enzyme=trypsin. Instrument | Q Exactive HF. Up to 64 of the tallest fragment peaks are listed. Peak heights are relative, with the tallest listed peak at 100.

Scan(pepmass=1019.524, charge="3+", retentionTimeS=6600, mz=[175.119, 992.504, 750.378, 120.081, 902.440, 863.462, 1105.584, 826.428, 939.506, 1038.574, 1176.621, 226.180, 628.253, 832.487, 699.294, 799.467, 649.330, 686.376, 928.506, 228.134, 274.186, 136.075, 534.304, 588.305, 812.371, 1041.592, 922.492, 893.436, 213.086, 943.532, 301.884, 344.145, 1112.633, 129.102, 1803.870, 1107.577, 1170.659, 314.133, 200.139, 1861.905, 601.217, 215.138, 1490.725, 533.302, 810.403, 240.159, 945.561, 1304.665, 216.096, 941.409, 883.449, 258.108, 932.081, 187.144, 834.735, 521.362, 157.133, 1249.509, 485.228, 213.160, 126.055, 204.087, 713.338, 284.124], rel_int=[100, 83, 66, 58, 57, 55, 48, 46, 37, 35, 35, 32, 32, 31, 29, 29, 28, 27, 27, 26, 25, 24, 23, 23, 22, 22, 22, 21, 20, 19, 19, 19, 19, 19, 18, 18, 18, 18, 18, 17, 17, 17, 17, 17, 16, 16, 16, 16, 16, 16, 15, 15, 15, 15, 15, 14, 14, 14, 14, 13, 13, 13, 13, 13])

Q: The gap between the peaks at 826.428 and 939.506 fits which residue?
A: Here the gap is 113.078, a match for leucine or isoleucine (L/I) with its residue mass of 113.084.

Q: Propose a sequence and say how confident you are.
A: {"LGVNVDDLLVSQPDTGEQALEITDM[+15.9949]LVR": "99%"}

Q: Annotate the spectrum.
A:
  175.12 y1
  187.14 internal IT-CO
  213.09 internal PD
  213.16 internal LV
  215.14 internal IT
  216.10 internal SQ
  258.11 internal EQ
  274.19 y2
  314.13 internal PDT
  344.15 internal DDL
  534.30 y4
  628.25 internal PDTGEQ
  649.33 y5
  686.38 y6-CH4SO
  713.34 b7
  750.38 y6
  799.47 y7-CH4SO
  826.43 b8
  863.46 y7
  893.44 y16-H2O++
  902.44 y16++
  922.49 b9-NH3
  928.51 y8-CH4SO
  939.51 b9
  992.50 y8
  1038.57 b10
  1041.59 y9-CH4SO
  1105.58 y9
  1176.62 y10
  1304.67 y11
  1803.87 y16

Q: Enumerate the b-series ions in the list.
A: b7, b8, b9 and b10.

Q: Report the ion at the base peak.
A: The peak at m/z 175.119 comes from y1, that is, the last residue (R), charge 1+.